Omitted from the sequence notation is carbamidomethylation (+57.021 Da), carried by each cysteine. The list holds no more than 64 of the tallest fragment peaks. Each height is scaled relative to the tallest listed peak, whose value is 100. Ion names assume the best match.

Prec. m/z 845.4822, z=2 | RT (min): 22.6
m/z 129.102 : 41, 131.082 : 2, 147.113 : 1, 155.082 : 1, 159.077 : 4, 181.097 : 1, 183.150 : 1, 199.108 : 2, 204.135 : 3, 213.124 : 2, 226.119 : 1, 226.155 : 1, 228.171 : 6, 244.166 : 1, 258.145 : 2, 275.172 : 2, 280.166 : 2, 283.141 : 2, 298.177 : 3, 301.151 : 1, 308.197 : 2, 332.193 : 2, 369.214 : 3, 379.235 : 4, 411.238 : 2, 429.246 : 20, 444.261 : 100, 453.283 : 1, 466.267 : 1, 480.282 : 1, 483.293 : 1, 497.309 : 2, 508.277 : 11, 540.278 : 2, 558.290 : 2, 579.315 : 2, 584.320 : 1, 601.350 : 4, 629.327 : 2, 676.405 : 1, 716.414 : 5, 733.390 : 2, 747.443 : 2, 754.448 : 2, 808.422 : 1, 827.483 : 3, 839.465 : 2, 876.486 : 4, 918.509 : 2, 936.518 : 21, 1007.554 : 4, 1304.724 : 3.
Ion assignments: 129.10 = y1-H2O+ | 131.08 = a2+ | 147.11 = y1+ | 159.08 = b2+ | 204.14 = y2+ | 226.12 = internal PGA | 258.15 = b3+ | 275.17 = y3+ | 280.17 = internal PTV-H2O | 283.14 = internal PGAG | 298.18 = internal PTV | 308.20 = internal PPL | 332.19 = y4+ | 369.21 = b4-NH3+ | 379.24 = internal APPL | 429.25 = y5+ | 466.27 = b5-NH3+ | 483.29 = b5+ | 508.28 = internal PPLAE | 540.28 = y6-H2O+ | 558.29 = y6+ | 629.33 = y7+ | 754.45 = b8+ | 839.47 = y9+ | 918.51 = y10-H2O+ | 936.52 = y10+ | 1007.55 = y11+ | 1304.72 = y14+
Interpretation: SAVKPTVAPPLAEPGAGK
Conf.: very high
PTMs: none
Formula: C76H128N20O23
Theoretical neutral mass: 1688.9461 Da
Matched intensity: 50%
Observed mass: 1688.950 Da
Order taken from the database: S1-A2, T6-V7, P10-L11

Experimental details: The sample analysed here came from Homo sapiens. Sample details: clinical group: histologically normal; time: adult; material: CD4+ T cells; extract: basic reversed-phase peptide fractionation; method: basic reversed-phase fractionation, LTQ Orbitrap Velos; fraction: 05. Fragmentation was carried out by HCD.